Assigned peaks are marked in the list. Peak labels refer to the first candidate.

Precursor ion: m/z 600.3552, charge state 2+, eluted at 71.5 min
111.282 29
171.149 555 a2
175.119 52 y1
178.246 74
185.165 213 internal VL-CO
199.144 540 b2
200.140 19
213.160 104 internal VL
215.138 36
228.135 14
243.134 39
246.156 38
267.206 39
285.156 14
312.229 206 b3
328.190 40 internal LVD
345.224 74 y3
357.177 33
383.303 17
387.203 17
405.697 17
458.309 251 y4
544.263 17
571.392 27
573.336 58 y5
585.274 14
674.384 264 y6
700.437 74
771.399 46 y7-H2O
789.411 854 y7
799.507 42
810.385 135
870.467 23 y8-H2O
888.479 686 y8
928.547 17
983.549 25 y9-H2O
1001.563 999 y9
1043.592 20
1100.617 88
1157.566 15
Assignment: VVLVDTDIGLR
Estimated probability: 0.99
Competing matches: nothing close
Chemical formula: C53H94N14O17 | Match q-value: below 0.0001 | Measured neutral mass: 1198.696 Da | Order taken from the database: G9-L10
Likely interfering peptide: LENLGLSFIPQHSDAR [z=3] - 243.134 -> b2, 246.156 -> y2, 357.177 -> b3, 585.274 -> y5, 810.385 -> y7, 1157.566 -> y10

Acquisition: In terms of species, the sample is from Moorella thermoacetica ATCC 39073. Sample details: strain: ATCC 39073. Proteins were proteolysed with trypsin. MS instrument: Orbitrap Fusion Lumos | fragmentation: HCD.